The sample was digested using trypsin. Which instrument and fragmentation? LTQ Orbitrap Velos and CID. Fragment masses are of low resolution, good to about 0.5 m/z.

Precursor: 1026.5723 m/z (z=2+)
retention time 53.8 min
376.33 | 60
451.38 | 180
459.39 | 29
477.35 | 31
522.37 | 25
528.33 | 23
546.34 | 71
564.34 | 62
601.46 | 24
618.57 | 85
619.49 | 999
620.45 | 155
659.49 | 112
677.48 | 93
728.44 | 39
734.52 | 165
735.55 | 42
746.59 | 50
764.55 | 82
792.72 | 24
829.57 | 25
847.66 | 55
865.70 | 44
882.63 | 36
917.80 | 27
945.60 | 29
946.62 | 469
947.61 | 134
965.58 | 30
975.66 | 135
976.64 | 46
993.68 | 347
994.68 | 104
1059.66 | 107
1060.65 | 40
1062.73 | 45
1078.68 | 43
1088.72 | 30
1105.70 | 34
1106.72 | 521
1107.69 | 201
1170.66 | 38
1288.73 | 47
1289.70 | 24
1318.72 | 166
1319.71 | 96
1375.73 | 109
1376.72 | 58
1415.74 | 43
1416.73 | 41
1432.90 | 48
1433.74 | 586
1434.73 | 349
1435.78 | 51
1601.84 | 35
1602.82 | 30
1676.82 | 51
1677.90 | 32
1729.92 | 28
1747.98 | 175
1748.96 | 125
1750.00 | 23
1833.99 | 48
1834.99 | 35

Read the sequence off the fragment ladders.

The precursor has m/z 1026.5723 and charge 2+, which gives a neutral mass of 2051.130 Da.

Here is the y series, read from the C-terminus and starting from water plus a proton (19.018):
y1 451.38: +432.36 = K(+304.21)
y2 522.37: +70.99 = A
y3 619.49: +97.12 = P
y4 734.52: +115.03 = D
y6 946.62: +212.10 = perhaps D + P, or L/I + V (order unknown)
y7 1059.66: +113.04 = L/I
y9 1288.73: +229.07 = perhaps D + N, or Q + T (order unknown)
y10 1375.73: +87.00 = S
y(n) 1676.82: +301.09 = perhaps D + W (order unknown)
Last y ion to MH+: 375.32 = A with the terminal +304.21

The b series goes from the N-terminus, and its starting value is a proton (1.007):
b1 376.33: +375.32 = A with the terminal +304.21
b2 477.35: +101.02 = T
b3 564.34: +86.99 = S
b4 677.48: +113.14 = L/I
b5 764.55: +87.07 = S
b6 865.70: +101.15 = T
b7 993.68: +127.98 = Q
b8 1106.72: +113.04 = L/I
b10 1318.72: +212.00 = perhaps D + P, or L/I + V (order unknown)
b11 1433.74: +115.02 = D
b13 1601.84: +168.10 = perhaps A + P (order unknown)
Going from the last b ion to the whole peptide (MH+ minus water): 432.29 = K(+304.21)

Putting the steps together: (+304.21)-ATSLSTQL[212.00 Da]DPAK(+304.21). This is not a full sequence. I and L are not distinguished.

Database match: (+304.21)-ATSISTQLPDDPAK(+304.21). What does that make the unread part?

Gap 212.00 -> PD (212.080)
Its calculated mass is 2051.136 Da, and the precursor gives 2051.130.

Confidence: secure, 99%
Peak assignments: 376.33 -> b1, 451.38 -> y1, 459.39 -> b2-H2O, 477.35 -> b2, 522.37 -> y2, 546.34 -> b3-H2O, 564.34 -> b3, 601.46 -> y3-H2O, 619.49 -> y3, 620.45 -> y3 isotope, 659.49 -> b4-H2O, 677.48 -> b4, 734.52 -> y4, 735.55 -> y4 isotope, 746.59 -> b5-H2O, 764.55 -> b5, 847.66 -> b6-H2O, 865.70 -> b6, 946.62 -> y6, 947.61 -> y6 isotope, 965.58 -> a7, 975.66 -> b7-H2O, 993.68 -> b7, 994.68 -> b7 isotope, 1059.66 -> y7, 1060.65 -> y7 isotope, 1078.68 -> a8, 1088.72 -> b8-H2O, 1106.72 -> b8, 1107.69 -> b8 isotope, 1170.66 -> y8-NH3, 1288.73 -> y9, 1289.70 -> y9 isotope, 1318.72 -> b10, 1319.71 -> b10 isotope, 1375.73 -> y10, 1376.72 -> y10 isotope, 1415.74 -> b11-H2O, 1433.74 -> b11, 1434.73 -> b11 isotope, 1601.84 -> b13, 1602.82 -> b13 isotope, 1676.82 -> y13, 1677.90 -> y13 isotope